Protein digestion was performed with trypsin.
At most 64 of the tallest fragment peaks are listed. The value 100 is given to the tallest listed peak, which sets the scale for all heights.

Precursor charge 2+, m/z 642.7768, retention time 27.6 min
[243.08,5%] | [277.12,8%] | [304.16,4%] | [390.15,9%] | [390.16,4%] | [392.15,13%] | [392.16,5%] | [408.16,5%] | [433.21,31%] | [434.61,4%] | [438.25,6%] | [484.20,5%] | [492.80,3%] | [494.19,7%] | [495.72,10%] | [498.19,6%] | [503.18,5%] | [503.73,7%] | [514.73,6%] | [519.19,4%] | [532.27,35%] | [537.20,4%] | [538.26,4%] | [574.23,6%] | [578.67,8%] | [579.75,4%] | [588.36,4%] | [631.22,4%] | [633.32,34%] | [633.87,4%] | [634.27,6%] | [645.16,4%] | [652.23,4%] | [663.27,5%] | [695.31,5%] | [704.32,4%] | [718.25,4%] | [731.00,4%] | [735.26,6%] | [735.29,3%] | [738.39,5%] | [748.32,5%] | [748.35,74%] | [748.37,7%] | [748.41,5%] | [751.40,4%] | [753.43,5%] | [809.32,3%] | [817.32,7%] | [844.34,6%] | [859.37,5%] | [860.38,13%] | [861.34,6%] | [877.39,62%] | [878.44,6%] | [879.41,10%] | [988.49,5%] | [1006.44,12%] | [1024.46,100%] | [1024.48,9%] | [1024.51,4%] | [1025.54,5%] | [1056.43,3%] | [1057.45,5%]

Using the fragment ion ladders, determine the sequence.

Precursor m/z 642.7768 at 2+ works out to 1283.539 Da neutral mass.

With water plus a proton (19.018) as the starting point, the y ladder from the C-terminus reads:
y2 304.16: +285.14 = a gap consistent with E + R, or V + W
y3 433.21: +129.05 = E
y4 532.27: +99.06 = V
y5 633.32: +101.05 = T
y6 748.35: +115.03 = D
y7 877.39: +129.04 = E
y8 1024.46: +147.07 = F
Mass difference, last y ion to MH+: 260.09 = a gap consistent with E + M

b-ion ladder, read starting at the N-terminus, from a single proton (1.007):
b ion 408.16: +407.15 = a stretch of undetermined residues
b ion 537.20: +129.04 = E
b ion 652.23: +115.03 = D

Sequence with mass gaps: (260.09 Da)FEDTVE(285.14 Da).

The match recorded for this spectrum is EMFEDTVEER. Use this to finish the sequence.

260.09: EM, 260.083 by calculation
285.14: ER, 285.144 by calculation
Its calculated mass is 1283.534 Da, and the precursor gives 1283.539.

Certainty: 99%
Peaks accounted for:
- 304.16: y2
- 433.21: y3
- 532.27: y4
- 633.32: y5
- 748.35: y6
- 877.39: y7
- 1024.46: y8
- 408.16: b3
- 537.20: b4
- 652.23: b5
- 859.37: y7-H2O
- 1006.44: y8-H2O
- 503.73: y8-H2O++
- 243.08: b2-H2O
- 390.15: b3-H2O
- 519.19: b4-H2O
- 735.26: b6-H2O
- 634.27: prec-NH3++
- 392.15: FED internal